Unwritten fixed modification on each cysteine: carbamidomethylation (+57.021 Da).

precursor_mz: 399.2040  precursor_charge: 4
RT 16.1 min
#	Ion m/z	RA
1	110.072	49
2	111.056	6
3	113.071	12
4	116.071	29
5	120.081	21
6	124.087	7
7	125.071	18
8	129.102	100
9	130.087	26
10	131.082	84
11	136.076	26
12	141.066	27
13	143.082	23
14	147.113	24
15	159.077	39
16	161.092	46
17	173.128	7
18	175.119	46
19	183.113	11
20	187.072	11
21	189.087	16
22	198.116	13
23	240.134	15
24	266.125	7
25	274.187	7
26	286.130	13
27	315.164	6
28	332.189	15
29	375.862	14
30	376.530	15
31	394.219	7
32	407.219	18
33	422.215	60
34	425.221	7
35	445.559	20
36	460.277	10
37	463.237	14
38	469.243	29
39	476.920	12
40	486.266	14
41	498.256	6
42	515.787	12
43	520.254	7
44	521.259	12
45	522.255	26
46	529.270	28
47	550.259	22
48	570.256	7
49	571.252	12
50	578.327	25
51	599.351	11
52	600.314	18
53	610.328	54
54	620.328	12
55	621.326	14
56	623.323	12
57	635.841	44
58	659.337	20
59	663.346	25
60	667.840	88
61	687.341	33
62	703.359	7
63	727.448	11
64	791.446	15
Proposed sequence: TSADGNEKKIEM(ox)VR (99%)
Modified residues: oxidation on M12
Chemical formula: C64H112N20O25S
Calculated monoisotopic mass: 1592.7828 Da
Error: +2.6 ppm
Bond coverage: 9 of 13
Source protein: 14-3-3 protein gamma (YWHAG, P61981)
Location: 70-83
Protein's organism: Homo sapiens
Neutral mass: 1592.787 Da
Assigned peaks:
m/z 161.092: a2
m/z 175.119: y1
m/z 189.087: b2
m/z 274.187: y2
m/z 407.219: y10 3+
m/z 445.559: y11 3+
m/z 460.277: y7 2+
m/z 469.243: y12 3+
m/z 486.266: y4-CH4SO
m/z 498.256: y13 3+
m/z 515.787: y8-H2O 2+
m/z 578.327: y10-CH4SO 2+
m/z 599.351: y5-CH4SO
m/z 610.328: y10 2+
m/z 635.841: y11-CH4SO 2+
m/z 663.346: y5
m/z 667.840: y11 2+
m/z 703.359: y12 2+
m/z 727.448: y6-CH4SO
m/z 791.446: y6

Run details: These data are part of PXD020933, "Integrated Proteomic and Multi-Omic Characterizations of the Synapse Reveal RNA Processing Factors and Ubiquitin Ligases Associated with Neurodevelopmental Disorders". Species listed for the study: Homo sapiens and Mus musculus. Sample details: strain: hiPSC-derived induced neurons; material: induced neurons; time: 3 weeks; extract: postsynaptic density fraction. Proteolytic enzyme: trypsin. Data were collected with HCD fragmentation on Q Exactive.